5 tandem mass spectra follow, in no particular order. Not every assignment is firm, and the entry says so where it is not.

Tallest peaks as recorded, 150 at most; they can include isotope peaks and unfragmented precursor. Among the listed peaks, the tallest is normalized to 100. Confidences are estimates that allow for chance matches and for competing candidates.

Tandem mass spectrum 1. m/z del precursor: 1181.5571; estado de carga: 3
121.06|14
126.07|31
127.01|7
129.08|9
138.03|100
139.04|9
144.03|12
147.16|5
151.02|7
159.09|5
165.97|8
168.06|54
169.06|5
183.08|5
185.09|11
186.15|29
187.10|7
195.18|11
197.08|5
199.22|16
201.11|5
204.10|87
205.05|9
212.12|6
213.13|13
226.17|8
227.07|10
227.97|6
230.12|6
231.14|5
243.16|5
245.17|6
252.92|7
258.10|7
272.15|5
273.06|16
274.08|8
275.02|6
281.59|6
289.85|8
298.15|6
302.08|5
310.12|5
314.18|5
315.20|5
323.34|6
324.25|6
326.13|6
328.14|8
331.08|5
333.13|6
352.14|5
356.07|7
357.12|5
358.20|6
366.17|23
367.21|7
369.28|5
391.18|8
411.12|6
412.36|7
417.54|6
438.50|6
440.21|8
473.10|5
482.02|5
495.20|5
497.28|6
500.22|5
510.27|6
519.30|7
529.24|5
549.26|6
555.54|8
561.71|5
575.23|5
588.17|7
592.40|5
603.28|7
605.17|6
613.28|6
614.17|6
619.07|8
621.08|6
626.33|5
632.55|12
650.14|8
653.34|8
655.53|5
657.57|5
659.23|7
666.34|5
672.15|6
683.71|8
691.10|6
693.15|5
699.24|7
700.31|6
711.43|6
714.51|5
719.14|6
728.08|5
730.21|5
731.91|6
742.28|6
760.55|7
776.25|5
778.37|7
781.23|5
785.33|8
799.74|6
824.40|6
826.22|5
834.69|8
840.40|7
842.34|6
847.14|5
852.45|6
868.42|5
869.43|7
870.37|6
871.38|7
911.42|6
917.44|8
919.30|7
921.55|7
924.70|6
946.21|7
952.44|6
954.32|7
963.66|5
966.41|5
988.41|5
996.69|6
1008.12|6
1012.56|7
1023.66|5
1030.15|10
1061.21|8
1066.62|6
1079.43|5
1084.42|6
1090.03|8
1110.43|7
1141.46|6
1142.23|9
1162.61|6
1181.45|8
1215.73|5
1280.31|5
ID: unknown
Neutral mass: 3541.649 Da

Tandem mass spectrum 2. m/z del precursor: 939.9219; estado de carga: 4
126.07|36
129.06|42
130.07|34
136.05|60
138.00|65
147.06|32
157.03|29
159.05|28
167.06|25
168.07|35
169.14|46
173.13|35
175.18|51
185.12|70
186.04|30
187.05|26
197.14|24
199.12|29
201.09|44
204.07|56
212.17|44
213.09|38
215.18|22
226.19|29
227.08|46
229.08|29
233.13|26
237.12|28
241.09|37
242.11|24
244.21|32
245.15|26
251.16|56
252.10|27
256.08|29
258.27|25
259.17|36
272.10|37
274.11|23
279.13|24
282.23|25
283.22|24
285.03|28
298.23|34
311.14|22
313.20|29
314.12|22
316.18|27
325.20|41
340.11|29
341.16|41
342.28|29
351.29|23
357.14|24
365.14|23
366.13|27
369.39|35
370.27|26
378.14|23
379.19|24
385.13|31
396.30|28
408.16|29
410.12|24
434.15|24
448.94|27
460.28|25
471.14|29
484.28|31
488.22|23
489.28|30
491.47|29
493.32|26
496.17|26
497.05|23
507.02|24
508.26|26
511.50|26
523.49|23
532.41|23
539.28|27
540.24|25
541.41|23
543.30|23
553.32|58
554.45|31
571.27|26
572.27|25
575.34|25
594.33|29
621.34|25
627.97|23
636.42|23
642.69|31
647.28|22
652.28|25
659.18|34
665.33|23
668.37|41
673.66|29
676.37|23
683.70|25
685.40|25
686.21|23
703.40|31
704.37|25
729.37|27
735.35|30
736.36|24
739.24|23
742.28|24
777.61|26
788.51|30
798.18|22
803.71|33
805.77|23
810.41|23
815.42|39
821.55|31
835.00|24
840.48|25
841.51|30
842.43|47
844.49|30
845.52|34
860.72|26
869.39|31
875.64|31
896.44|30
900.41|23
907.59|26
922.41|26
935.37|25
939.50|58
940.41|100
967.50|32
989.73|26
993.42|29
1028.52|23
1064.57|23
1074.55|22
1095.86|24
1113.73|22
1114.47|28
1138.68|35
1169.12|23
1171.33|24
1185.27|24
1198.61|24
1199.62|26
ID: no peptide assigned
Neutral mass: 3755.658 Da

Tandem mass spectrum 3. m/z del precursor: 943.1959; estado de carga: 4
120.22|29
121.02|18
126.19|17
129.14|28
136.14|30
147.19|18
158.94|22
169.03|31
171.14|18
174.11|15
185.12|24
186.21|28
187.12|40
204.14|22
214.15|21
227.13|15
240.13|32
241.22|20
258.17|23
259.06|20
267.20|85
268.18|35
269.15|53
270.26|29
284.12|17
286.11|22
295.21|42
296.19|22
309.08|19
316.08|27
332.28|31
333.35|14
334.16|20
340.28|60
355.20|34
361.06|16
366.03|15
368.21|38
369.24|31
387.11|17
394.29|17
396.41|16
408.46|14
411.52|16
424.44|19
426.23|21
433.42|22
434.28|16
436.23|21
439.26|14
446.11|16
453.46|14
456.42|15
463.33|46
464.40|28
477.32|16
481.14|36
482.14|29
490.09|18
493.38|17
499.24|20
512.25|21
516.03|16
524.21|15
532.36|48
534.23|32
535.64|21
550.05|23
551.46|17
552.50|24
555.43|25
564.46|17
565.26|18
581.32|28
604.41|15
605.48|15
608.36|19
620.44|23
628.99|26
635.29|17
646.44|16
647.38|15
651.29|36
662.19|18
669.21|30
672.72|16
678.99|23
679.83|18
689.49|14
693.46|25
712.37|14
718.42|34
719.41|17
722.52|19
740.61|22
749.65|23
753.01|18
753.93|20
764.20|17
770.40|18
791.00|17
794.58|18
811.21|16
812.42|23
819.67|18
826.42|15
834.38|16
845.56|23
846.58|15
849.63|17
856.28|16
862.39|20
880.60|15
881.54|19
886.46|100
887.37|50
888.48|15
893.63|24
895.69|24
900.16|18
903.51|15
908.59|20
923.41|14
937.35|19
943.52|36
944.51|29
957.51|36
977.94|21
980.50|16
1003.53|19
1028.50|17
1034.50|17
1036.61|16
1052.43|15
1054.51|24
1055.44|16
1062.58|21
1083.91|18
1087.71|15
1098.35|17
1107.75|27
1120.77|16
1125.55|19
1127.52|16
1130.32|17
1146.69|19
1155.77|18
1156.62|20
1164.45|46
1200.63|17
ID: no confident match
Neutral mass: 3768.754 Da

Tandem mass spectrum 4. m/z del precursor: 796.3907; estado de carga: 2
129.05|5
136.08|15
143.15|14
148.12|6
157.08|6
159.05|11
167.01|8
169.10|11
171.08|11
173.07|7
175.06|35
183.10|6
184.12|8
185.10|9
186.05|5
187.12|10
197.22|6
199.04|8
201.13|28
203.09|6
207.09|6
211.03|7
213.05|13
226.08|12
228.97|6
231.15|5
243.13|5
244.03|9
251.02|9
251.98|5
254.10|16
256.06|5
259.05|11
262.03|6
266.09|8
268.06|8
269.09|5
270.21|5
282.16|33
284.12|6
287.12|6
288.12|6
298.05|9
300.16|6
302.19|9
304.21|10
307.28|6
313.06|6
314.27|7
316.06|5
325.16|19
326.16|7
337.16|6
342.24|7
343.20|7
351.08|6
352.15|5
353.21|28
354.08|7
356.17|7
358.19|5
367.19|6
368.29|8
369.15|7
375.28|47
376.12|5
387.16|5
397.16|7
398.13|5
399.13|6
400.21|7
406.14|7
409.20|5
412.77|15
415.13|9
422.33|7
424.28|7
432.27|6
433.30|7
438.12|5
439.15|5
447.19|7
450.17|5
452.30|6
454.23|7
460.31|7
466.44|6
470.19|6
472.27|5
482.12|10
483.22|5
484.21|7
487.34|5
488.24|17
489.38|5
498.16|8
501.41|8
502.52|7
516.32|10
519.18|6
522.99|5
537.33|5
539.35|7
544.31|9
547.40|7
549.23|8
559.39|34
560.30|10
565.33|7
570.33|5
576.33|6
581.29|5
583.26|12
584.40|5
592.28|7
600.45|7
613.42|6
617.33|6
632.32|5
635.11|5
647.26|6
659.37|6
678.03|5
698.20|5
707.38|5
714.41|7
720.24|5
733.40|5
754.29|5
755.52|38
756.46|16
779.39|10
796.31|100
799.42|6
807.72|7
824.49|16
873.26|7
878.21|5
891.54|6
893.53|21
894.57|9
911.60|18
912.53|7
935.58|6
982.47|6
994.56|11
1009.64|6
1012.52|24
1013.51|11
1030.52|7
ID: (-17.03)-QGLAETSS(+79.97)PVAISLR (strong)
Neutral mass: 1590.767 Da
Order not fixed by the main ion series: Q1-G2, E5-T6, S7-S8, P9-V10, S13-L14
Ions assigned: y1-H2O (157.08) | b2 (169.10) | y1 (175.06) | a3 (254.10) | b3 (282.16) | a4 (325.16) | b4 (353.21) | b4 isotope (354.08) | y3 (375.28) | y3 isotope (376.12) | y8-H3PO4²⁺ (412.77) | a5 (454.23) | y4 (488.24) | y4 isotope (489.38) | y5 (559.39) | y5 isotope (560.30) | b6-H2O (565.33) | b6 (583.26) | b6 isotope (584.40) | y7 (755.52) | y7 isotope (756.46) | y8-H3PO4 (824.49) | y9-H3PO4 (911.60) | y9-H3PO4 isotope (912.53) | y10-H3PO4 (1012.52) | y10-H3PO4 isotope (1013.51)

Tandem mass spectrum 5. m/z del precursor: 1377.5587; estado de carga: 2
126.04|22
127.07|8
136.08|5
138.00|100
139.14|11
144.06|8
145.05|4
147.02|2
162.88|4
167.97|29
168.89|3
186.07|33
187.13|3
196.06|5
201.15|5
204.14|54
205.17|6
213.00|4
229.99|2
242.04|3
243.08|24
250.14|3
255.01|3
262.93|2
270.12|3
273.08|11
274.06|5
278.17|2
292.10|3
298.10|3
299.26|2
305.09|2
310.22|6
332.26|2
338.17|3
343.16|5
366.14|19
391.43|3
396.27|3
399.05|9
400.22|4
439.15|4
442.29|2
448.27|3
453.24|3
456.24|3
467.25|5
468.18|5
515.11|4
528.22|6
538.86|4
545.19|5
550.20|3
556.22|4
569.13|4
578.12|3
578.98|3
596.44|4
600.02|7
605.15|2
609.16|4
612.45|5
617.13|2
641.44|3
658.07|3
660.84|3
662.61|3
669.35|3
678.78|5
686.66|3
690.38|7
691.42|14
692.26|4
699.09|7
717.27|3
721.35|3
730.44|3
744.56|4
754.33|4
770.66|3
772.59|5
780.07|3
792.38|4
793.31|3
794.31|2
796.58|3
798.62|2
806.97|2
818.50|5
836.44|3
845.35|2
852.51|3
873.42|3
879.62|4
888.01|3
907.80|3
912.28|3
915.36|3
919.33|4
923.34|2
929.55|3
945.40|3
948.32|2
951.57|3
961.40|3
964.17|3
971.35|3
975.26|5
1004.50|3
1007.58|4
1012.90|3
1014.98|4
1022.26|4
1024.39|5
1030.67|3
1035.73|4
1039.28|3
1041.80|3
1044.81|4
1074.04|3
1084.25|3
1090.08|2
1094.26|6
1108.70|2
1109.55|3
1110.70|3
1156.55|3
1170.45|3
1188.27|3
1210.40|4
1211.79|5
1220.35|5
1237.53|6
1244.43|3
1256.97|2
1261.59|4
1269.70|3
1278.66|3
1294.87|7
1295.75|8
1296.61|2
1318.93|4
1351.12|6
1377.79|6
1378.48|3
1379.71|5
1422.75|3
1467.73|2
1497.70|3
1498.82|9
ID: unassigned
Neutral mass: 2753.103 Da

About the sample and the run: Derived from Mus musculus. Run on Orbitrap Fusion Lumos. Low-resolution MS/MS; allow 0.5 m/z on fragment masses.